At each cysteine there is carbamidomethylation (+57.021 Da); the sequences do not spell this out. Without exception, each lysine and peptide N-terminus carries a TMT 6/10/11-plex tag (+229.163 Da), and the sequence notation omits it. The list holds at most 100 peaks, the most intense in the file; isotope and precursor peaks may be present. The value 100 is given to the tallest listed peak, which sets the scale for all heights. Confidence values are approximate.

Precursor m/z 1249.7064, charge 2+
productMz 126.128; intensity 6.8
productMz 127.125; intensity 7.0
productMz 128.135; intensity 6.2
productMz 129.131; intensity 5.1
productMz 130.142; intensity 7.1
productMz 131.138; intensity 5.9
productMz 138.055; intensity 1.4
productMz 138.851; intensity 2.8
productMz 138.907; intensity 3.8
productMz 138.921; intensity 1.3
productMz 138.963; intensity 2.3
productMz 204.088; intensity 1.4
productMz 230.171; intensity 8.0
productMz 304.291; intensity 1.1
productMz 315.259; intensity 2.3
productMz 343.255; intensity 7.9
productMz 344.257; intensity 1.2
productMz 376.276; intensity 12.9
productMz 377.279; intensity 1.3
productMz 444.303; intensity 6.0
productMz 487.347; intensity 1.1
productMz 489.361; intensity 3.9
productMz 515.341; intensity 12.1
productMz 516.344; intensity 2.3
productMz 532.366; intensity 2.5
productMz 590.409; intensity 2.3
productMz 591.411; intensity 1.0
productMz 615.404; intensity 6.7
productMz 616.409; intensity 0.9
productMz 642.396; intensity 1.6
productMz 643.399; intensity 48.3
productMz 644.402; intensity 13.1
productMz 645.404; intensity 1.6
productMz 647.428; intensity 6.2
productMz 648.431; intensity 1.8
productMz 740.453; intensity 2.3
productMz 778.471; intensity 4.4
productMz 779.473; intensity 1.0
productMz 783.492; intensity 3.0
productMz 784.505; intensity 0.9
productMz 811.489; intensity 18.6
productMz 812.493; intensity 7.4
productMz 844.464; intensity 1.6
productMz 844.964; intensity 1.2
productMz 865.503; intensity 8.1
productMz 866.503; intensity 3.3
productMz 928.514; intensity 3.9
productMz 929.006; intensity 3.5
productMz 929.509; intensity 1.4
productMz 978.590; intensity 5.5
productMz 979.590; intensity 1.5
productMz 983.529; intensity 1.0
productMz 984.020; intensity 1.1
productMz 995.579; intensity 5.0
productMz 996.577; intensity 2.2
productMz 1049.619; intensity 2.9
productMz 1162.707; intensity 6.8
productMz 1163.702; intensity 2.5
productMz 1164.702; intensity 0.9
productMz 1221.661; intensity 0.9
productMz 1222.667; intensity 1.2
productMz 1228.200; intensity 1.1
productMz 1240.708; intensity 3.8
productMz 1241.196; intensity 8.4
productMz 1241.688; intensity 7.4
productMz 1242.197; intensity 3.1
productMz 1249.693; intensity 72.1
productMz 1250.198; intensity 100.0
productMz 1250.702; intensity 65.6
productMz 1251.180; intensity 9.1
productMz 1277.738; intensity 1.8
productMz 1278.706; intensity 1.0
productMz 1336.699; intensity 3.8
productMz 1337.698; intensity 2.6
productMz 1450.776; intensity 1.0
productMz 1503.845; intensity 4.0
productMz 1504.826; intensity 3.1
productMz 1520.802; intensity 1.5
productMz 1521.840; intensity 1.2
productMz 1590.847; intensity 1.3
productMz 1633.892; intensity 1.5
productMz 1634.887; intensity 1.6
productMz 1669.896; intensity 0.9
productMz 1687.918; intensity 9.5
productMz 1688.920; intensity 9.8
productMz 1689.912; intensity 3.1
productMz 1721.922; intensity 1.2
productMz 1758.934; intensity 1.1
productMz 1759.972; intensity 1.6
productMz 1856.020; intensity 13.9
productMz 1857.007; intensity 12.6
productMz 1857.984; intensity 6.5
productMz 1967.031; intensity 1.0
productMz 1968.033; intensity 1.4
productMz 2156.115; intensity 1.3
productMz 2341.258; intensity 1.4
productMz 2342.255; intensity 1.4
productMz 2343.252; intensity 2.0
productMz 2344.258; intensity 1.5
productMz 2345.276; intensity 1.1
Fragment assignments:
| m/z | ion |
|---|---|
| 376.276 | y(1) +K |
| 489.361 | y(2) +I |
| 590.409 | y(3) +T |
| 647.428 | y(4) +G |
| 778.471 | y(5) +M |
| 865.503 | y(6) +S |
| 978.590 | y(7) +L |
| 1049.619 | y(8) +A |
| 1162.707 | y(9) +L |
| 1277.738 | y(10) +D |
| 1503.845 | y(12) +PE |
| 1590.847 | y(13) +S |
| 1687.918 | y(14) +P |
| 844.464 | y(14) 2+ |
| 1758.934 | y(15) +A |
| 1856.020 | y(16) +P |
| 928.514 | y(16) 2+ |
| 2156.115 | y(19) +TAQ |
| 343.255 | b(1) +L |
| 444.303 | b(2) +T |
| 515.341 | b(3) +A |
| 643.399 | b(4) +Q |
| 740.453 | b(5) +P |
| 811.489 | b(6) +A |
| 995.579 | b(8) +PS |
| 1221.661 | b(10) +PE |
| 1336.699 | b(11) +D |
| 1520.802 | b(13) +LA |
| 1633.892 | b(14) +L |
| 1669.896 | y(14)-H2O |
| 1967.031 | y(17)-NH3 |
| 983.529 | y(17)-H2O 2+ |
| 315.259 | a(1) |
| 487.347 | a(3) |
| 615.404 | a(4) |
| 783.492 | a(6) |
| 1240.708 | precursor-H2O 2+ |
| 1241.196 | precursor-NH3 2+ |
| 230.171 | intact tag |
| 126.128 | reporter ion |
| 127.125 | reporter ion |
| 128.135 | reporter ion |
| 129.131 | reporter ion |
| 130.142 | reporter ion |
| 131.138 | reporter ion |
| 344.257 | b(1) isotope |
| 377.279 | y(1) isotope |
| 516.344 | b(3) isotope |
| 591.411 | y(3) isotope |
| 616.409 | a(4) isotope |
| 644.402 | b(4) isotope |
| 645.404 | b(4) 2nd isotope |
| 648.431 | y(4) isotope |
| 779.473 | y(5) isotope |
| 812.493 | b(6) isotope |
| 844.964 | y(14) 2+ isotope |
| 866.503 | y(6) isotope |
| 979.590 | y(7) isotope |
| 996.577 | b(8) isotope |
| 1163.702 | y(9) isotope |
| 1164.702 | y(9) 2nd isotope |
| 1222.667 | b(10) isotope |
| 1241.688 | precursor-NH3 2+ isotope |
| 1242.197 | precursor-NH3 2+ 2nd isotope |
| 1337.698 | b(11) isotope |
| 1634.887 | b(14) isotope |
| 1688.920 | y(14) isotope |
| 1689.912 | y(14) 2nd isotope |
| 1968.033 | y(17)-NH3 isotope |
Rank 1: LTAQPAPSPEDLALSMGTIK
Estimated probability: 99%
Mods: only the fixed ones; Chemical formula: C105[13C]8H190N24[15N]2O34S; Monoisotopic mass: 2497.3868 Da; Share of listed intensity explained: 53%; Residues the ladder does not order: P9-E10

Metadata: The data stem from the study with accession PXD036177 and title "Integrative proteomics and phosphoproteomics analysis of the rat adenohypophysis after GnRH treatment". Sample source (organism): Rattus norvegicus. Conditions of this sample: material: adenohypophysis; multiplexed conditions: negative control and GnRH (gonadorelin) treated. The peptides come from proteins digested with trypsin. Spectra were acquired by HCD fragmentation; the instrument was Q Exactive HF.